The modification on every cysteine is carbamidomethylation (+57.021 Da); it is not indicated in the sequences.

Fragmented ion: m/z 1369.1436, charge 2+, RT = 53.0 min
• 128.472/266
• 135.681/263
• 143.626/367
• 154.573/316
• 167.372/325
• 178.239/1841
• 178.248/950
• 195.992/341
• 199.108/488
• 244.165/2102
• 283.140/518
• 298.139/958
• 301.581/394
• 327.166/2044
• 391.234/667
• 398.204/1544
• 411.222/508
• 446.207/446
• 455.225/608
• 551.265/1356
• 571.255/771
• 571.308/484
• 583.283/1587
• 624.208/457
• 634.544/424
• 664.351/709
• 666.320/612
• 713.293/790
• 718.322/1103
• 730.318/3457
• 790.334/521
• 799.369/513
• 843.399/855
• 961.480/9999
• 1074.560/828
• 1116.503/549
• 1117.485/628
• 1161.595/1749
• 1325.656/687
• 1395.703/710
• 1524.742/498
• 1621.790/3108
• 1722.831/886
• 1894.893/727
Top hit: [+26.0157]-TAQAGQM[+15.9949]LGDTPEAYSIPAEICFPK [strong, 90%]
Monoisotopic mass: 2736.2775 Da | Error: -1.8 ppm | Bonds covered: 18 of 24 | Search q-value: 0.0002 | Precursor neutral mass: 2736.273 Da
Annotated peaks: 199.108 [b2] | 244.165 [y2] | 298.139 [int(PEA)] | 327.166 [b3] | 391.234 [y3] | 398.204 [b4] | 411.222 [int(IPAE)] | 446.207 [int(GQM[+15.9949]L)] | 455.225 [b5] | 551.265 [y4] | 571.255 [int(PAEIC)] | 583.283 [b6] | 664.351 [y5] | 666.320 [b7-CH4SO] | 713.293 [b7-NH3] | 718.322 [int(PAEICF)] | 730.318 [b7] | 843.399 [b8] | 961.480 [y8] | 1074.560 [y9] | 1116.503 [b11] | 1161.595 [y10] | 1395.703 [y12] | 1524.742 [y13] | 1621.790 [y14] | 1722.831 [y15] | 1894.893 [y17]

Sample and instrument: Sample origin: Prevotella intermedia ATCC 25611 = DSM 20706. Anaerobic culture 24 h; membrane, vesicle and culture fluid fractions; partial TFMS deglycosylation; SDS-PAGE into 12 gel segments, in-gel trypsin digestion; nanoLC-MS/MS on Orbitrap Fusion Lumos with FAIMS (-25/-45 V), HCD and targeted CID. Recorded for this sample: strain: ATCC 25611; medium: brain-heart infusion and tryptic soy broth with hemin, vitamin K and cysteine; time: 24 h growth. The proteins were cleaved with trypsin. Instrument: Orbitrap Fusion Lumos (fragmentation by HCD).